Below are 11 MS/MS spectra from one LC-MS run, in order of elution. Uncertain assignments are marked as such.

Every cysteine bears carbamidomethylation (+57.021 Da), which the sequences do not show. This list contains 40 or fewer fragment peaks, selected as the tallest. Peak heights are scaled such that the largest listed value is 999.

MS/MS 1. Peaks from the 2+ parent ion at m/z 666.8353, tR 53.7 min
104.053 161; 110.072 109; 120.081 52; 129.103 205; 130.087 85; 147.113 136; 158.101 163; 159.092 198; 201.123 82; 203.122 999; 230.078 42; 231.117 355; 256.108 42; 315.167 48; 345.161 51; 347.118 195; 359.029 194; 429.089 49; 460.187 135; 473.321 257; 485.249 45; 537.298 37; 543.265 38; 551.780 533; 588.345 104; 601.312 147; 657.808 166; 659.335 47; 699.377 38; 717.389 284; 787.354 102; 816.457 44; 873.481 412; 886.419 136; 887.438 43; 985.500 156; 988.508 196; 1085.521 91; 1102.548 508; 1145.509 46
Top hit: MVNDGVEDLRGK
Conf.: 99%
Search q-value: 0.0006
Neutral mass: 1331.656 Da
Specificity: one end was not made by the enzyme
Peak annotations:
104.053 161 <imm. M>; 110.072 109 <?>; 120.081 52 <?>; 129.103 205 <y1-H2O>; 130.087 85 <y1-NH3>; 147.113 136 <y1>; 158.101 163 <?>; 159.092 198 <?>; 201.123 82 <?>; 203.122 999 <a2>; 230.078 42 <int. ND>; 231.117 355 <b2>; 256.108 42 <?>; 315.167 48 <?>; 345.161 51 <b3>; 347.118 195 <?>; 359.029 194 <?>; 429.089 49 <?>; 460.187 135 <b4>; 473.321 257 <y4>; 485.249 45 <?>; 537.298 37 <?>; 543.265 38 <y10-NH3++>; 551.780 533 <y10++>; 588.345 104 <y5>; 601.312 147 <y11++>; 657.808 166 <?>; 659.335 47 <?>; 699.377 38 <y6-H2O>; 717.389 284 <y6>; 787.354 102 <?>; 816.457 44 <y7>; 873.481 412 <y8>; 886.419 136 <?>; 887.438 43 <?>; 985.500 156 <?>; 988.508 196 <y9>; 1085.521 91 <y10-NH3>; 1102.548 508 <y10>; 1145.509 46 <?>

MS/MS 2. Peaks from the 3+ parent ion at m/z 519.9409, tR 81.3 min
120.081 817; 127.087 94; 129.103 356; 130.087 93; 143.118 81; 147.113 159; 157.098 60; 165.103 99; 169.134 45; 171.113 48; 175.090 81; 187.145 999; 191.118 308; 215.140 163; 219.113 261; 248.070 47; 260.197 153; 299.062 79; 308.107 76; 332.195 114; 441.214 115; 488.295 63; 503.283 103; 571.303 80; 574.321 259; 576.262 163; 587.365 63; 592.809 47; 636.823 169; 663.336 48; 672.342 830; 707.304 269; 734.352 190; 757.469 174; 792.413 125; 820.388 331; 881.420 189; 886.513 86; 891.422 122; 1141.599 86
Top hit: TIAMD[Dehydrated]GTEGLVRGQK
Conf.: 65%
Other candidates: TIAMDGT[Dehydrated]EGLVRGQK, 20%
The doubt is over which residue is modified.
Protein match: ATP synthase F(1) complex catalytic subunit beta, mitochondrial (Atp5f1b, P56480)
Species: Mus musculus
Neutral mass: 1556.801 Da
Peak annotations for the leading candidate:
120.081 817 <?>; 127.087 94 <?>; 129.103 356 <y1-H2O>; 130.087 93 <y1-NH3>; 143.118 81 <int. GL-CO>; 147.113 159 <y1>; 157.098 60 <?>; 165.103 99 <?>; 169.134 45 <?>; 171.113 48 <int. GL>; 175.090 81 <?>; 187.145 999 <a2>; 191.118 308 <?>; 215.140 163 <b2>; 219.113 261 <?>; 248.070 47 <?>; 260.197 153 <?>; 299.062 79 <?>; 308.107 76 <?>; 332.195 114 <y3>; 441.214 115 <?>; 488.295 63 <y4>; 503.283 103 <?>; 571.303 80 <y11++>; 574.321 259 <?>; 576.262 163 <?>; 587.365 63 <y5>; 592.809 47 <?>; 636.823 169 <y12++>; 663.336 48 <y13-H2O++>; 672.342 830 <y13++>; 707.304 269 <?>; 734.352 190 <?>; 757.469 174 <y7>; 792.413 125 <?>; 820.388 331 <?>; 881.420 189 <?>; 886.513 86 <y8>; 891.422 122 <?>; 1141.599 86 <y11>

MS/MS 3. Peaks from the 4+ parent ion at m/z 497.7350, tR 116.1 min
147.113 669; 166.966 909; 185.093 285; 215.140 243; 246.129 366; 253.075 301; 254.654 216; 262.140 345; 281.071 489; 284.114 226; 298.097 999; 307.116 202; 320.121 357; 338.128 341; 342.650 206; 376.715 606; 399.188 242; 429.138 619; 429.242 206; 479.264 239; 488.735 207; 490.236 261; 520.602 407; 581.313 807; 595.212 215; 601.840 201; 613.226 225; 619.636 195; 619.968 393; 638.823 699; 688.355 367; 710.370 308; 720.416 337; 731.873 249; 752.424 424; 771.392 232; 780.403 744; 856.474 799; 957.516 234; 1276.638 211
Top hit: MCHPSVDGFTPRLPMN[Deamidated]K
Conf.: 99%
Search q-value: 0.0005
Protein match: Carbamoyl-phosphate synthase [ammonia], mitochondrial (Cps1, Q8C196)
Species: Mus musculus
Neutral mass: 1986.911 Da
Peak annotations:
147.113 669 <y1>; 166.966 909 <?>; 185.093 285 <int. PS>; 215.140 243 <?>; 246.129 366 <?>; 253.075 301 <?>; 254.654 216 <?>; 262.140 345 <y2>; 281.071 489 <?>; 284.114 226 <?>; 298.097 999 <int. CH>; 307.116 202 <b5++>; 320.121 357 <?>; 338.128 341 <?>; 342.650 206 <?>; 376.715 606 <?>; 399.188 242 <int. PSVD>; 429.138 619 <b3>; 429.242 206 <?>; 479.264 239 <y8++>; 488.735 207 <?>; 490.236 261 <y4>; 520.602 407 <y14+++>; 581.313 807 <y10++>; 595.212 215 <b5-H2O>; 601.840 201 <?>; 613.226 225 <b5>; 619.636 195 <y16+++>; 619.968 393 <y16+++ isotope>; 638.823 699 <y11++>; 688.355 367 <y12++>; 710.370 308 <int. PRLPMN[Deamidated]>; 720.416 337 <?>; 731.873 249 <y13++>; 752.424 424 <?>; 771.392 232 <y14-H2O++>; 780.403 744 <y14++>; 856.474 799 <y7>; 957.516 234 <y8>; 1276.638 211 <y11>

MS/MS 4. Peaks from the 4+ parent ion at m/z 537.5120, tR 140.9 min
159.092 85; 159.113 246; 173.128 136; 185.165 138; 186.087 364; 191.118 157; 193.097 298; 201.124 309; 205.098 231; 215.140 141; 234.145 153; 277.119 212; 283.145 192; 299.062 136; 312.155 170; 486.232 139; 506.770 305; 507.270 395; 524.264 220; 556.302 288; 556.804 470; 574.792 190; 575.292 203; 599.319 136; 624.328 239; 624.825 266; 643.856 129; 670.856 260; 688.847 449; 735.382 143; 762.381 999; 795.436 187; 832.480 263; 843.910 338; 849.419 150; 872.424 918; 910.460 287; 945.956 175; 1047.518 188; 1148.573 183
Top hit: GAGAFGYFEVTHDIT[Formyl]RYSK
Conf.: 60%
Other candidates: GAGAFGYFEVTHDITRYS[Formyl]K, 25%
The doubt is over which residue is modified.
Neutral mass: 2146.019 Da
Peak annotations for the leading candidate:
159.092 85 <?>; 159.113 246 <?>; 173.128 136 <int. VT-CO>; 185.165 138 <?>; 186.087 364 <b3>; 191.118 157 <?>; 193.097 298 <?>; 201.124 309 <int. VT>; 205.098 231 <int. FG>; 215.140 141 <?>; 234.145 153 <y2>; 277.119 212 <int. FE>; 283.145 192 <?>; 299.062 136 <?>; 312.155 170 <?>; 486.232 139 <?>; 506.770 305 <?>; 507.270 395 <?>; 524.264 220 <y8++>; 556.302 288 <?>; 556.804 470 <?>; 574.792 190 <y9++>; 575.292 203 <y9++ isotope>; 599.319 136 <?>; 624.328 239 <y10++>; 624.825 266 <y10++ isotope>; 643.856 129 <?>; 670.856 260 <?>; 688.847 449 <y11++>; 735.382 143 <?>; 762.381 999 <y12++>; 795.436 187 <y6>; 832.480 263 <?>; 843.910 338 <y13++>; 849.419 150 <?>; 872.424 918 <y14++>; 910.460 287 <y7>; 945.956 175 <y15++>; 1047.518 188 <y8>; 1148.573 183 <y9>

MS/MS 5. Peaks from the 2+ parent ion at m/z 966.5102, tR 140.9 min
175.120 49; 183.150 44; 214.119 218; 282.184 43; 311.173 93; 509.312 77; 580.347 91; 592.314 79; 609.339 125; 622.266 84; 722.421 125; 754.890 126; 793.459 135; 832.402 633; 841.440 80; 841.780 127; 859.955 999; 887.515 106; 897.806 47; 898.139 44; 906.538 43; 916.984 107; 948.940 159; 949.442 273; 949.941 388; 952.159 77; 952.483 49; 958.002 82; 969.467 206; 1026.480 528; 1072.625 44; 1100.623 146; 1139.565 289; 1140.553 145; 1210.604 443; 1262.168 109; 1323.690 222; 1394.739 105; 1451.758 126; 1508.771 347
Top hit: no confident match
Neutral mass: 1931.006 Da

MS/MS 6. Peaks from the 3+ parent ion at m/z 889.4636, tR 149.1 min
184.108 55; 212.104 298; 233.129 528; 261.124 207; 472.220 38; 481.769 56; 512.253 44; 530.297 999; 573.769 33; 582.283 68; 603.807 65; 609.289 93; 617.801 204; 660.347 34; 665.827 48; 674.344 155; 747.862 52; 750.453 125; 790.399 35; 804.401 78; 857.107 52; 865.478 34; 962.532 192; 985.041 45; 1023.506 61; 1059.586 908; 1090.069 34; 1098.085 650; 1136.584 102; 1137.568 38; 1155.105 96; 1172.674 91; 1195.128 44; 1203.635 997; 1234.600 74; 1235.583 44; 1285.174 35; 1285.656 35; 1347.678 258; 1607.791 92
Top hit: PYPNPEAARAANNGALPPDLSYIVR
Conf.: 90%
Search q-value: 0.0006
Protein match: Cytochrome c1, heme protein, mitochondrial (Cyc1, Q9D0M3)
Species: Mus musculus
Neutral mass: 2665.369 Da
Peak annotations:
184.108 55 <int. PN-CO>; 212.104 298 <int. PN>; 233.129 528 <a2>; 261.124 207 <b2>; 472.220 38 <b4>; 481.769 56 <y8++>; 512.253 44 <?>; 530.297 999 <y9++>; 573.769 33 <?>; 582.283 68 <?>; 603.807 65 <?>; 609.289 93 <?>; 617.801 204 <b12-H2O++>; 660.347 34 <?>; 665.827 48 <?>; 674.344 155 <?>; 747.862 52 <b15++>; 750.453 125 <y6>; 790.399 35 <?>; 804.401 78 <b16++>; 857.107 52 <y24+++>; 865.478 34 <y7>; 962.532 192 <y8>; 985.041 45 <y19++>; 1023.506 61 <?>; 1059.586 908 <y9>; 1090.069 34 <?>; 1098.085 650 <y21++>; 1136.584 102 <?>; 1137.568 38 <?>; 1155.105 96 <y22++>; 1172.674 91 <y10>; 1195.128 44 <y23-NH3++>; 1203.635 997 <y23++>; 1234.600 74 <b12-H2O>; 1235.583 44 <b12-NH3>; 1285.174 35 <y24++>; 1285.656 35 <?>; 1347.678 258 <?>; 1607.791 92 <b16>

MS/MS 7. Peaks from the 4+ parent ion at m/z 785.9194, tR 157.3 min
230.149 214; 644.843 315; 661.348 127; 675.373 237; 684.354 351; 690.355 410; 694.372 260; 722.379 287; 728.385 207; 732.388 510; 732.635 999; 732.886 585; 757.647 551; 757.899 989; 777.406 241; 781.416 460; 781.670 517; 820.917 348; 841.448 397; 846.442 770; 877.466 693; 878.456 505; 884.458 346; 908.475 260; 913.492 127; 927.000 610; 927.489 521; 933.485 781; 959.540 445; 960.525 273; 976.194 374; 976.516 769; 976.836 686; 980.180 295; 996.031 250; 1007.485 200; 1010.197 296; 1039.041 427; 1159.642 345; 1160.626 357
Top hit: ITKFENAFLSHVISQ[Deamidated]HQSLLGNIRSDGK
Conf.: 80%
Other candidates: ITKFENAFLSHVISQHQ[Deamidated]SLLGNIRSDGK, 15%
The doubt is over which residue is modified.
Protein match: ATP synthase F(1) complex subunit alpha, mitochondrial (Atp5f1a, Q03265)
Species: Mus musculus
Neutral mass: 3139.648 Da
Peak annotations for the leading candidate:
230.149 214 <int. TK>; 644.843 315 <b11++>; 661.348 127 <b17+++>; 675.373 237 <y6>; 684.354 351 <?>; 690.355 410 <b18+++>; 694.372 260 <b12++>; 722.379 287 <?>; 728.385 207 <?>; 732.388 510 <y26++++>; 732.635 999 <y26++++ isotope>; 732.886 585 <y26++++ 2nd isotope>; 757.647 551 <y27++++>; 757.899 989 <y27++++ isotope>; 777.406 241 <y14++>; 781.416 460 <precursor-H2O++++>; 781.670 517 <precursor-NH3++++>; 820.917 348 <y15++>; 841.448 397 <y23+++>; 846.442 770 <y8>; 877.466 693 <y16++>; 878.456 505 <?>; 884.458 346 <y24+++>; 908.475 260 <?>; 913.492 127 <?>; 927.000 610 <y17++>; 927.489 521 <b16++>; 933.485 781 <y25+++>; 959.540 445 <y9>; 960.525 273 <?>; 976.194 374 <y26+++>; 976.516 769 <?>; 976.836 686 <?>; 980.180 295 <?>; 996.031 250 <?>; 1007.485 200 <?>; 1010.197 296 <?>; 1039.041 427 <y19++>; 1159.642 345 <y11>; 1160.626 357 <y21-NH3++>

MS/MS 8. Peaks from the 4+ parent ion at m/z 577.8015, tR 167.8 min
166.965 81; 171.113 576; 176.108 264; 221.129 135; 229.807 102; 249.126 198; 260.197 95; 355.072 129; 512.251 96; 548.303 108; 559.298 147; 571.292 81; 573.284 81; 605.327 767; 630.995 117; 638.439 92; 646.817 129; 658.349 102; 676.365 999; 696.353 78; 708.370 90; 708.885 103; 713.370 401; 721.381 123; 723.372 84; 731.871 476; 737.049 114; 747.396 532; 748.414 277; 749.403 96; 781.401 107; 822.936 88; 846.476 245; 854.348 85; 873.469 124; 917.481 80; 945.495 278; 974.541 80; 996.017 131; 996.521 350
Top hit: VAFTGSTEVGHLIQVAAGSSNLK plus a sodium ion in place of a proton (+21.982 Da), site not determined
Conf.: 90%
Protein match: Aldehyde dehydrogenase, mitochondrial (Aldh2, P47738)
Species: Mus musculus
Neutral mass: 2307.177 Da
Peak annotations:
166.965 81 <?>; 171.113 576 <b2>; 176.108 264 <?>; 221.129 135 <int. FT-CO>; 229.807 102 <?>; 249.126 198 <int. FT>; 260.197 95 <y2>; 355.072 129 <?>; 512.251 96 <?>; 548.303 108 <y5>; 559.298 147 <?>; 571.292 81 <?>; 573.284 81 <?>; 605.327 767 <y6>; 630.995 117 <?>; 638.439 92 <?>; 646.817 129 <?>; 658.349 102 <y7-H2O>; 676.365 999 <y7>; 696.353 78 <?>; 708.370 90 <?>; 708.885 103 <?>; 713.370 401 <y21+++>; 721.381 123 <?>; 723.372 84 <?>; 731.871 476 <b14++>; 737.049 114 <y22+++>; 747.396 532 <y8>; 748.414 277 <?>; 749.403 96 <?>; 781.401 107 <b15++>; 822.936 88 <y16++>; 846.476 245 <y9>; 854.348 85 <?>; 873.469 124 <y17++>; 917.481 80 <?>; 945.495 278 <y19++>; 974.541 80 <y10>; 996.017 131 <y20++>; 996.521 350 <?>

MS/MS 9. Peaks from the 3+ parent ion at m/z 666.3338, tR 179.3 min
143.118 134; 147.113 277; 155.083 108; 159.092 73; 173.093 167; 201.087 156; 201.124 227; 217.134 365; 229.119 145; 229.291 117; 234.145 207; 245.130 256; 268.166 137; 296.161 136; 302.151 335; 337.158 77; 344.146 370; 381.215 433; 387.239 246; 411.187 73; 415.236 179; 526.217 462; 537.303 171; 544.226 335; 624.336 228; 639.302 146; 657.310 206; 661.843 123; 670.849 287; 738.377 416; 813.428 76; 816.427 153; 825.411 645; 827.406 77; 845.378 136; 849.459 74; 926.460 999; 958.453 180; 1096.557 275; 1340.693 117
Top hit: EAIDDIPFGITSNSGVFSK
Conf.: 99%
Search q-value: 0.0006
Protein match: Protein disulfide-isomerase (P4hb, P09103)
Species: Mus musculus
Neutral mass: 1995.980 Da
Specificity: one end was not made by the enzyme
Peak annotations:
143.118 134 <?>; 147.113 277 <y1>; 155.083 108 <?>; 159.092 73 <?>; 173.093 167 <a2>; 201.087 156 <b2>; 201.124 227 <int. ID-CO>; 217.134 365 <int. PF-CO>; 229.119 145 <int. ID>; 229.291 117 <?>; 234.145 207 <y2>; 245.130 256 <int. PF>; 268.166 137 <?>; 296.161 136 <b3-H2O>; 302.151 335 <int. PFG>; 337.158 77 <?>; 344.146 370 <int. IDD>; 381.215 433 <y3>; 387.239 246 <?>; 411.187 73 <b4-H2O>; 415.236 179 <int. IPFG>; 526.217 462 <b5-H2O>; 537.303 171 <y5>; 544.226 335 <b5>; 624.336 228 <y6>; 639.302 146 <b6-H2O>; 657.310 206 <b6>; 661.843 123 <y13-H2O++>; 670.849 287 <y13++>; 738.377 416 <y7>; 813.428 76 <?>; 816.427 153 <?>; 825.411 645 <y8>; 827.406 77 <?>; 845.378 136 <?>; 849.459 74 <?>; 926.460 999 <y9>; 958.453 180 <b9>; 1096.557 275 <y11>; 1340.693 117 <y13>

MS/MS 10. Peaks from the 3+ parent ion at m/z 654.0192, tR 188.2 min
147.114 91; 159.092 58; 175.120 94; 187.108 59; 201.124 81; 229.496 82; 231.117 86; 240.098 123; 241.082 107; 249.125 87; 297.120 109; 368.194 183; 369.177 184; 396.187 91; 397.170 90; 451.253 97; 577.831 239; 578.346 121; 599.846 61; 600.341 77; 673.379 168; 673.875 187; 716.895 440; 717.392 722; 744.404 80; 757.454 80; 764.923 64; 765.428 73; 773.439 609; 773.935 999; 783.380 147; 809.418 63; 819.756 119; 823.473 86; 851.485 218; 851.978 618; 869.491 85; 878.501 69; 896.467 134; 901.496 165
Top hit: EQGVLSFWRGN[Deamidated]LANVIR
Conf.: 45%
Other candidates: EQGVLSFWRGNLAN[Deamidated]VIR, 40%
The doubt is over which residue is modified.
Protein match: ADP/ATP translocase 2 (Slc25a5, P51881)
Species: Mus musculus
Neutral mass: 1959.036 Da
Peak annotations for the leading candidate:
147.114 91 <?>; 159.092 58 <imm. W>; 175.120 94 <y1>; 187.108 59 <?>; 201.124 81 <int. LS>; 229.496 82 <?>; 231.117 86 <?>; 240.098 123 <b2-H2O>; 241.082 107 <b2-NH3>; 249.125 87 <?>; 297.120 109 <b3-H2O>; 368.194 183 <?>; 369.177 184 <?>; 396.187 91 <b4-H2O>; 397.170 90 <?>; 451.253 97 <?>; 577.831 239 <?>; 578.346 121 <?>; 599.846 61 <?>; 600.341 77 <y10++>; 673.379 168 <?>; 673.875 187 <y11++>; 716.895 440 <?>; 717.392 722 <y12++>; 744.404 80 <?>; 757.454 80 <?>; 764.923 64 <y13-H2O++>; 765.428 73 <y13-NH3++>; 773.439 609 <?>; 773.935 999 <y13++>; 783.380 147 <?>; 809.418 63 <?>; 819.756 119 <?>; 823.473 86 <y14++>; 851.485 218 <?>; 851.978 618 <y15++>; 869.491 85 <?>; 878.501 69 <?>; 896.467 134 <?>; 901.496 165 <?>

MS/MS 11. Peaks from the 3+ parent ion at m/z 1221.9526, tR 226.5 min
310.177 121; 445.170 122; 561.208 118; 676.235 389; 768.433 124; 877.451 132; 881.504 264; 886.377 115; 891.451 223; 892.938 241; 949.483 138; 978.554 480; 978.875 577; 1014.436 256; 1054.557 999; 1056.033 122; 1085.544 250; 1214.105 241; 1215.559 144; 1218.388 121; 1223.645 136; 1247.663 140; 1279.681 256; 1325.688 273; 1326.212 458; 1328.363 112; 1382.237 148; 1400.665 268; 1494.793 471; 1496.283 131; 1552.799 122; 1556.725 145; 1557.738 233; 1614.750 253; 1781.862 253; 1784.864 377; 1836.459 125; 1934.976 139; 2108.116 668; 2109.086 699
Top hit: ACSNQDPLQGTTGLIPLLGIDVWEHAYYLQYK
Conf.: 90%
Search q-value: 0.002
Protein match: Superoxide dismutase [Mn], mitochondrial (Sod2, P09671)
Species: Mus musculus
Neutral mass: 3662.836 Da
Specificity: one end was not made by the enzyme
Peak annotations:
310.177 121 <y2>; 445.170 122 <int. SNQD>; 561.208 118 <b5>; 676.235 389 <b6>; 768.433 124 <?>; 877.451 132 <y6>; 881.504 264 <?>; 886.377 115 <b8>; 891.451 223 <?>; 892.938 241 <y14++>; 949.483 138 <y15++>; 978.554 480 <?>; 978.875 577 <?>; 1014.436 256 <b9>; 1054.557 999 <y17++>; 1056.033 122 <?>; 1085.544 250 <y8>; 1214.105 241 <?>; 1215.559 144 <?>; 1218.388 121 <?>; 1223.645 136 <?>; 1247.663 140 <?>; 1279.681 256 <?>; 1325.688 273 <y23++>; 1326.212 458 <?>; 1328.363 112 <?>; 1382.237 148 <?>; 1400.665 268 <y10>; 1494.793 471 <y26++>; 1496.283 131 <?>; 1552.799 122 <?>; 1556.725 145 <b15>; 1557.738 233 <b15 isotope>; 1614.750 253 <y12>; 1781.862 253 <?>; 1784.864 377 <y14>; 1836.459 125 <?>; 1934.976 139 <?>; 2108.116 668 <y17>; 2109.086 699 <?>

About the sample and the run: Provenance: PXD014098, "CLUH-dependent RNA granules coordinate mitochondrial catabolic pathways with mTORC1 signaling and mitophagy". Origin (species): Mus musculus. The proteins underwent trypsin digestion. Fragmentation was carried out by HCD, with Q Exactive as the instrument.